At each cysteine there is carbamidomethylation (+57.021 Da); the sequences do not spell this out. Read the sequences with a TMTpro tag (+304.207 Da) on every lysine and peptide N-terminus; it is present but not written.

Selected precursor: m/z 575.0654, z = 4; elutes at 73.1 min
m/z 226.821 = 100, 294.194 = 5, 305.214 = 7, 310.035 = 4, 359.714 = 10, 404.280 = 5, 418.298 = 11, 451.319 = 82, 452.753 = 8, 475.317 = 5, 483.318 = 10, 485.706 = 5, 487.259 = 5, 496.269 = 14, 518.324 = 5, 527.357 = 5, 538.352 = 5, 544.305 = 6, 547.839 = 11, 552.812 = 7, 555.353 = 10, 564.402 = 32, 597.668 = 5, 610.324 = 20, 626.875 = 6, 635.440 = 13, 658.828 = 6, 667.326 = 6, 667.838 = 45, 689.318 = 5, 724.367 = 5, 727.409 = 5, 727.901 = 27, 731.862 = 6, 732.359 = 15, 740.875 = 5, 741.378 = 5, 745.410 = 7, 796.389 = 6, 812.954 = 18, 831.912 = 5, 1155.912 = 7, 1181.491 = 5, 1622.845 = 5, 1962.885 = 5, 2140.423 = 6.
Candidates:
1. LHYWSLDDEQAAIK (0.99)
Chemical formula: C93[13C]14H163N21[15N]4O30; Precursor error: -1.0 ppm; Intensity explained: 51%; Cleavages seen: 13 of 13; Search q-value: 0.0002; Order not shown by the fragments: none
Labelled peaks:
y1 451.32
y2 564.40
y3 635.44
b1 418.30
b2 555.35
b3 2+ 359.71
b4 2+ 452.75
b5 2+ 496.27
b6 2+ 552.81
b7 2+ 610.32
b8 2+ 667.84
b9 2+ 732.36
b10 2+ 796.39
b11 2+ 831.91
b5-H2O 2+ 487.26
b8-H2O 2+ 658.83
a2 527.36
intact tag 305.21

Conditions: The proteins underwent trypsin digestion. Spectra from Orbitrap Fusion Lumos.